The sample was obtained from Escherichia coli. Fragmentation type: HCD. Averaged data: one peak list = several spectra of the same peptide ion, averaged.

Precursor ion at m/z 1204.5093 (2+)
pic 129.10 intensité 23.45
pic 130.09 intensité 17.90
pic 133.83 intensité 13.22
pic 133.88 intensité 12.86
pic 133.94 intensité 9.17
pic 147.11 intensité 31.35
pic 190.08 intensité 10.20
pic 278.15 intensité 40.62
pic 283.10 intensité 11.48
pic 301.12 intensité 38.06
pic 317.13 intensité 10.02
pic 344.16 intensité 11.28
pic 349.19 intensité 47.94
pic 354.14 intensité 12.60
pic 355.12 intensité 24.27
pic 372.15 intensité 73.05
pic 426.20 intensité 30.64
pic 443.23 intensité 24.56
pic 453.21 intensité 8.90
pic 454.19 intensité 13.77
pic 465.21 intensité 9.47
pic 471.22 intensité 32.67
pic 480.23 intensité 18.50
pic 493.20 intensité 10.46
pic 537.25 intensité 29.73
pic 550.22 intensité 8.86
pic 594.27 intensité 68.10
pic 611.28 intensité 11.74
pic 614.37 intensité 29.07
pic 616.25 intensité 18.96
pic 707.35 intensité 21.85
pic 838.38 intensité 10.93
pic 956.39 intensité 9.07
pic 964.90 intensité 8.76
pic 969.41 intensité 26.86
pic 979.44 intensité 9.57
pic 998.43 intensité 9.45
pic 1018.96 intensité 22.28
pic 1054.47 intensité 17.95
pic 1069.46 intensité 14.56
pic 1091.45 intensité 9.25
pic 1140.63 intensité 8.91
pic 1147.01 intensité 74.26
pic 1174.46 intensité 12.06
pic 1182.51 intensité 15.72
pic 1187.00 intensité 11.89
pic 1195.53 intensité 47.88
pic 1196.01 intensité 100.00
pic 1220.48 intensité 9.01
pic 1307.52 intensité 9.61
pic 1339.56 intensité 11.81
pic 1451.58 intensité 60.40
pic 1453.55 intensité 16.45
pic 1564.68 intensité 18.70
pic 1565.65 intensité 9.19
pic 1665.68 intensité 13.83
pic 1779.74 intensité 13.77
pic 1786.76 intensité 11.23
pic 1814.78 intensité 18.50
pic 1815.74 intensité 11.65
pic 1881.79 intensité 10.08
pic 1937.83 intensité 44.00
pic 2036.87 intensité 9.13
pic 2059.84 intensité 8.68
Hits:
#1 NGQAVGTNTIGSSEAC(+79.97)MLGGMAMK (0.90)
Order not fixed by the main ion series: N1-G6, T7-T9, I10-C16
Matched peaks: 129.10: y1-H2O | 130.09: y1-NH3 | 147.11: y1 | 278.15: y2 | 283.10: b3-NH3 | 317.13: int(GGMA) | 349.19: y3 | 354.14: b4-NH3 | 453.21: b5-NH3 | 480.23: y4 | 537.25: y5 | 594.27: y6 | 611.28: b7-NH3 | 707.35: y7 | 838.38: y8 | 1195.53: parent-H2O 2+ | 1196.01: parent-NH3 2+ | 1565.65: y15 | 1786.76: a18 | 1814.78: b18 | 1881.79: y18 | 2059.84: b21